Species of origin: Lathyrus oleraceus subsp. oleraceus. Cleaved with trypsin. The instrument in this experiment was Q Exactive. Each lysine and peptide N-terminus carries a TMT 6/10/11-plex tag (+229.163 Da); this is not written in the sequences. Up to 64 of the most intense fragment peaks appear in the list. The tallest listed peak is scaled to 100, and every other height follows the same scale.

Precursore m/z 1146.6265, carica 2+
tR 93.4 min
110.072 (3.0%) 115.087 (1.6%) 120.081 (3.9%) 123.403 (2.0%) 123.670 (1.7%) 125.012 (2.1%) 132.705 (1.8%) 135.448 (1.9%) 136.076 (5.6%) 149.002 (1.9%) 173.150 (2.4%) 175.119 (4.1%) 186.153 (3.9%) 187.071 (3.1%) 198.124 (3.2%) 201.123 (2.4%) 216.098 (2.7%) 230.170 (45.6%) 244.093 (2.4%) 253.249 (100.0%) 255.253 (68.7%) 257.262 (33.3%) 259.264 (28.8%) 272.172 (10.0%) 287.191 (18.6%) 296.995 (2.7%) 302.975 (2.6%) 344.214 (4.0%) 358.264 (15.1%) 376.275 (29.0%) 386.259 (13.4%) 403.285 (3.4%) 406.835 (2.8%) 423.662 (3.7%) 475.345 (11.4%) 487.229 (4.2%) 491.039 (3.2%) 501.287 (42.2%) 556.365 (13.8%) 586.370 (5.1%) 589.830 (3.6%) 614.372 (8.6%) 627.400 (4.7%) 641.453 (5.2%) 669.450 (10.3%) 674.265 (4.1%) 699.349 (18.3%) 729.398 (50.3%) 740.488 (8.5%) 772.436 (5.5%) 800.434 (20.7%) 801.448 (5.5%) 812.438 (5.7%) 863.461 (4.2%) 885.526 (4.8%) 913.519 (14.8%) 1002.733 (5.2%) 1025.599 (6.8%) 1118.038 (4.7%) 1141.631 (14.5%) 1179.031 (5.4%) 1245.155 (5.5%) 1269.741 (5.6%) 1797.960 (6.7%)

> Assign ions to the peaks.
{"y1": 376.275, "y2": 475.345, "b1": 287.191, "b2": 386.259, "b3": 501.287, "b4": 614.372, "b5": 729.398, "b6": 800.434, "b7": 913.519, "b9": 1141.631, "a2": 358.264, "a6": 772.436, "a7": 885.526, "intact tag": 230.170}

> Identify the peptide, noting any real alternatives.
GVDLDALLDMSTDELVK, 99%

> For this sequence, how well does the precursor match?
A theoretical m/z of 1146.6241 puts the error at +2.1 ppm.

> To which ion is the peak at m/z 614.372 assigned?
The signal at m/z 614.372 is annotated b4: the first 4 residues (GVDL), charge 1+.

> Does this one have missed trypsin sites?
Missed sites: 0.

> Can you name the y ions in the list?
y1 and y2.